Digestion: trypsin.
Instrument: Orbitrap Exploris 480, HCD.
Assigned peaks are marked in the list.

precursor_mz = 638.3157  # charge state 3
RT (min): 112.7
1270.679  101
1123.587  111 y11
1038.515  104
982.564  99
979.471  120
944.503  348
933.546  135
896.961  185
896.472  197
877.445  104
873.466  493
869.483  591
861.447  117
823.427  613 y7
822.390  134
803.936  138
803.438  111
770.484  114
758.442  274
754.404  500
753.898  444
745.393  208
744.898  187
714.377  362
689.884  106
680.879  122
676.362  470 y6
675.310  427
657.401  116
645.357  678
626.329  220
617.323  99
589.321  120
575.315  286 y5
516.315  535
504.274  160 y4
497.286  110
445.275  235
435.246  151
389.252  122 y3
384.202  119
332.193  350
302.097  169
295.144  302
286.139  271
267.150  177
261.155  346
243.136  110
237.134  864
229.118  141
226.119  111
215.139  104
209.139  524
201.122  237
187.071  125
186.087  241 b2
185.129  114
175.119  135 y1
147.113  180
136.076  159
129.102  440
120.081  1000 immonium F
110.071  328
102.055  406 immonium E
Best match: ANASEFGLSGGVFTADLTR - 90%
Formula: C83H129N23O29
Precursor error: -3.9 ppm
Bond coverage: 8 of 18
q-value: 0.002
Probably mixed in: HVFLEKPPGATLSEVADLEALANK (4+, m/z 638.09): y1 (147.113), b2 (237.134), y2 (261.155), y3 (332.193), b3 (384.202), y4 (445.275), b4 (497.286), y5 (516.315), b5 (626.329), y6 (645.357), y7 (758.442), y8 (873.466), y9 (944.503)